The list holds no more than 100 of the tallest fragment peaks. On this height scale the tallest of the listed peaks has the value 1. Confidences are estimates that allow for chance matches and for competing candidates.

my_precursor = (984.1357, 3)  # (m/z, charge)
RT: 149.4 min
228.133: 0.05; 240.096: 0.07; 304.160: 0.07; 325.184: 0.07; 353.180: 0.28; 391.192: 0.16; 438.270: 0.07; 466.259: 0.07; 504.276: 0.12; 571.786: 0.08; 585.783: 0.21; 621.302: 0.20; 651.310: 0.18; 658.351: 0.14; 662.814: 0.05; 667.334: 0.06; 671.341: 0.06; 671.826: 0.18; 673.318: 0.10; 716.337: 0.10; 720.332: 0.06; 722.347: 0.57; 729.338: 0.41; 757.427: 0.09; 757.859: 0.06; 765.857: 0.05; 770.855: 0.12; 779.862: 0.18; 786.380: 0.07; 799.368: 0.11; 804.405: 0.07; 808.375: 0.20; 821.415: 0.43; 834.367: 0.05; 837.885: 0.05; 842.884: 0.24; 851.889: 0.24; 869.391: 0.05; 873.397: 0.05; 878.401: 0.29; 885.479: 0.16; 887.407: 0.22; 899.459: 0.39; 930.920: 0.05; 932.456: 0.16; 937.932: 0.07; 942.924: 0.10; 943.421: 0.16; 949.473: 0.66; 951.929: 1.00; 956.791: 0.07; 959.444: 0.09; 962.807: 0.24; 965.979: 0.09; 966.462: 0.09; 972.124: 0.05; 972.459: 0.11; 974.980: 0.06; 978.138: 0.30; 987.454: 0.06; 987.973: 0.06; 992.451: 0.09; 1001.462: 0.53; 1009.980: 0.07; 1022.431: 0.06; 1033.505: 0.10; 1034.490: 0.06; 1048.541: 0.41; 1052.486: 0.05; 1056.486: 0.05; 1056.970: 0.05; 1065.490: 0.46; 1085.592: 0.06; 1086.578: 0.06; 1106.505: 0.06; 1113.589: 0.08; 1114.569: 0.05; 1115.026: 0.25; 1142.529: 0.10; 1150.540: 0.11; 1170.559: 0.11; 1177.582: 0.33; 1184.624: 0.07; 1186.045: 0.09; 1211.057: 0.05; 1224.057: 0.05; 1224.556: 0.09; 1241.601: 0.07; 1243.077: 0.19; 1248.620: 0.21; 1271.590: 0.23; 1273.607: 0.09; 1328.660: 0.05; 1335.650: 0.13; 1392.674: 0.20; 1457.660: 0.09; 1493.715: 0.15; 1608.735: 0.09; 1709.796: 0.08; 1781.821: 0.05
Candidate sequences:
1. (pyro)-QQLINSHQTHATDTGSAEVQVAM(ox)LSER: 99%
PTMs: cyclisation to pyroglutamate on the N-terminus and oxidation on M23
Elemental formula: C121H196N38O46S
Monoisotopic mass: 2949.3887 Da
Mass error: -1.1 ppm
Matched intensity: 81%
Fragment matches: {"y2": 304.160, "y3": 391.192, "y4": 504.276, "y5": 651.310, "y6": 722.347, "y7": 821.415, "y8": 949.473, "y9": 1048.541, "y10": 1177.582, "y11": 1248.620, "y12": 1335.650, "y13": 1392.674, "y14": 1493.715, "y15": 1608.735, "y16": 1709.796, "y18²⁺": 959.444, "y19²⁺": 1009.980, "y21²⁺": 1142.529, "y22²⁺": 1186.045, "y23²⁺": 1243.077, "b2": 240.096, "b3": 353.180, "b6": 667.334, "b8": 932.456, "b9": 1033.505, "b10": 1170.559, "b10²⁺": 585.783, "b11": 1241.601, "b11²⁺": 621.302, "b12²⁺": 671.826, "b13": 1457.660, "b13²⁺": 729.338, "b14²⁺": 779.862, "b15²⁺": 808.375, "b16²⁺": 851.889, "b17²⁺": 887.407, "b18²⁺": 951.929, "b19²⁺": 1001.462, "b20²⁺": 1065.490, "b21²⁺": 1115.026, "b22²⁺": 1150.540, "b23²⁺": 1224.057, "y6-CH4SO": 658.351, "y8-CH4SO": 885.479, "y10-CH4SO": 1113.589, "y11-CH4SO": 1184.624, "b7-H2O": 786.380, "b12-H2O²⁺": 662.814, "b13-H2O²⁺": 720.332, "b14-H2O²⁺": 770.855, "b15-H2O²⁺": 799.368, "b16-H2O²⁺": 842.884, "b17-H2O²⁺": 878.401, "b18-H2O²⁺": 942.924, "b18-NH3²⁺": 943.421, "b19-H2O²⁺": 992.451, "b20-H2O²⁺": 1056.486, "b20-NH3²⁺": 1056.970, "b21-NH3²⁺": 1106.505, "b24-H2O²⁺": 1271.590, "a3": 325.184, "precursor-H2O³⁺": 978.138, "internal IN": 228.133, "b23²⁺ 13C": 1224.556}

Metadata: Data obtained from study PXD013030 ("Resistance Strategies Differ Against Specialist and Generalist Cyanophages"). Sample details: organism: Synechococcus; treatment: cyanophage infection. The peptides result from digestion with trypsin. Measured on Q Exactive (HCD).